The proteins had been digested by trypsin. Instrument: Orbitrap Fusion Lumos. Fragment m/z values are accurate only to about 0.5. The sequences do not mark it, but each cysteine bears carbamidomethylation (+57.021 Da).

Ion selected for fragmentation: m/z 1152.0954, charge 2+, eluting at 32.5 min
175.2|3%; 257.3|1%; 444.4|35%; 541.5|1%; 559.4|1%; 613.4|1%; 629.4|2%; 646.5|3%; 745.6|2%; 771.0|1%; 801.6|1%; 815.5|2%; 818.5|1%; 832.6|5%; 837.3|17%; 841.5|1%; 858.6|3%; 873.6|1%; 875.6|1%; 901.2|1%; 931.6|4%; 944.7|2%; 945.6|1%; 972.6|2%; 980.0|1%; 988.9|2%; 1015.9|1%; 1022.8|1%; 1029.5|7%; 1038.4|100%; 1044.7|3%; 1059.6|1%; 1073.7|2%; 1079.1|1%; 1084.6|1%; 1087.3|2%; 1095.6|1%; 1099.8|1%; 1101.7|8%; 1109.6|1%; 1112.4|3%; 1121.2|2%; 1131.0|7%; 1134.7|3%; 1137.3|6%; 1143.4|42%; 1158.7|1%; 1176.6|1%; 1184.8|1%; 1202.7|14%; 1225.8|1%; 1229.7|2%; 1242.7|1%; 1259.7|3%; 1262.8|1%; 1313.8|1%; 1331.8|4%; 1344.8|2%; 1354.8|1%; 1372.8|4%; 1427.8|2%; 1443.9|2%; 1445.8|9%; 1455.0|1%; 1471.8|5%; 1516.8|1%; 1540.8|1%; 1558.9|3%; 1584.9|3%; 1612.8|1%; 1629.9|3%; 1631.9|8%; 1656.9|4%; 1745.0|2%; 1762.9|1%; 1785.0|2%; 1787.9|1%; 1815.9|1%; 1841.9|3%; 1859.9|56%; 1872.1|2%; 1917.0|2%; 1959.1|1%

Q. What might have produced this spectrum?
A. LDVSSEARNEGTIVSVSDGIVR (firm)

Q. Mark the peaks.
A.
- y1, 175.2
- y4, 444.4
- y5, 559.4
- y6, 646.5
- y7, 745.6
- y8, 832.6
- y16^2, 837.3
- b8, 858.6
- y9, 931.6
- a9, 944.7
- y20^2, 1038.4
- y10, 1044.7
- b10, 1101.7
- parent-H2O^2, 1143.4
- b11, 1158.7
- y12, 1202.7
- b12, 1259.7
- y13, 1331.8
- b13, 1372.8
- y14-H2O, 1427.8
- y14, 1445.8
- b14, 1471.8
- b15, 1558.9
- y15-NH3, 1584.9
- a16, 1629.9
- b17, 1745.0
- b18-H2O, 1841.9
- b18, 1859.9
- y18-NH3, 1872.1
- b19, 1917.0